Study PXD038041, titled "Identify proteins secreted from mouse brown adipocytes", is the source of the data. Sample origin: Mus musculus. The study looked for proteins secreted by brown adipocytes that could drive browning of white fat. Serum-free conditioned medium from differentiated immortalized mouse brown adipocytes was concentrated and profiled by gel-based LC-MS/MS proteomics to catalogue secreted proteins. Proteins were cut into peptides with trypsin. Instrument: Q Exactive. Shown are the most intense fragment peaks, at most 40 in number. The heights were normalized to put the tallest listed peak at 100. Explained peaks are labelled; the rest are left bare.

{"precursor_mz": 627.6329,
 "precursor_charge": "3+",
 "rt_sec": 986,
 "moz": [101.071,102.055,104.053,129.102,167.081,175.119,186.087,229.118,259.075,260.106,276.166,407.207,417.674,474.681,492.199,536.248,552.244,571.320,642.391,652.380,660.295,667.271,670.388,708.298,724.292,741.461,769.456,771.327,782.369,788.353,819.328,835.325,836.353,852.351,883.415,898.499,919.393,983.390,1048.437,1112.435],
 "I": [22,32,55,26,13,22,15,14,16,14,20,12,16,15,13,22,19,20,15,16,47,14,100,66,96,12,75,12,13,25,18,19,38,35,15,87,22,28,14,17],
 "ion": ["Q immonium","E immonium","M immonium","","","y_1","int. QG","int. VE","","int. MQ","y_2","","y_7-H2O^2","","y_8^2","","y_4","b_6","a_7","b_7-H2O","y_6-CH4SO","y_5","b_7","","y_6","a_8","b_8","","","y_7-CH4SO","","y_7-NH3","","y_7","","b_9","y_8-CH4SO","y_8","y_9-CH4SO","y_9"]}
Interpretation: KIQGGSVVEMQGDEM(+15.99)TR, probability 70%; else KIQGGSVVEM(+15.99)QGDEMTR, probability 30%
The fragments leave the site open.
Species: Mus musculus | Precursor neutral mass: 1879.877 Da